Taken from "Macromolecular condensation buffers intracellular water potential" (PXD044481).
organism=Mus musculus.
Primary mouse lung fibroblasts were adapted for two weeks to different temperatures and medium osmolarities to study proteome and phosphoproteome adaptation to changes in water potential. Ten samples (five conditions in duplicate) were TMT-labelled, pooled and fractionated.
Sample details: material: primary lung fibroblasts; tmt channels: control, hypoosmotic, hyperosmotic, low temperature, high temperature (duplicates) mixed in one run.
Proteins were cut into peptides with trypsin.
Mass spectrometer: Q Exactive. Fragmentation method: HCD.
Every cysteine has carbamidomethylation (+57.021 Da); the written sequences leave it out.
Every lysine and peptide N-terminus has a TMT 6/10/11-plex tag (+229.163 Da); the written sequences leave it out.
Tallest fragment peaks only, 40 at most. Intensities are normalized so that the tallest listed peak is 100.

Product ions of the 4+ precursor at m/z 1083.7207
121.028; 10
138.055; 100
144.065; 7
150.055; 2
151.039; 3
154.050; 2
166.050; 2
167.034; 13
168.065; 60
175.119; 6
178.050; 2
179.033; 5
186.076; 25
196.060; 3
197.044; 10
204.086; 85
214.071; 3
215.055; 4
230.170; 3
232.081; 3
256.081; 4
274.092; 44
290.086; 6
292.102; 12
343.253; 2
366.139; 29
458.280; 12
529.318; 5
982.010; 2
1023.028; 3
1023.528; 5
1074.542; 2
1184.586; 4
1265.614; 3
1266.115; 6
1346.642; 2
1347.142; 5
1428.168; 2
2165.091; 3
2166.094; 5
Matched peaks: 138.06 (HexNAc fragment) | 144.07 (HexNAc fragment) | 168.07 (HexNAc-2H2O) | 175.12 (y1) | 186.08 (HexNAc-H2O) | 204.09 (HexNAc) | 230.17 (whole tag) | 274.09 (NeuAc-H2O) | 292.10 (NeuAc) | 343.25 (b1) | 366.14 (HexHexNAc) | 458.28 (b2) | 529.32 (b3) | 1184.59 (Y2^2+) | 1265.61 (Y3^2+) | 1266.12 (Y3^2+ M+1) | 1346.64 (Y4^2+) | 1347.14 (Y4^2+ M+1) | 2165.09 (Y1) | 2166.09 (Y1 M+1)
Putative IDs:
#1 LDAPTNLQFVNETDR plus an N-glycan near 2368 Da; its composition is open, taking the precursor as the M+2 isotope peak (confidence 0.90)
Observed mass: 4330.854 Da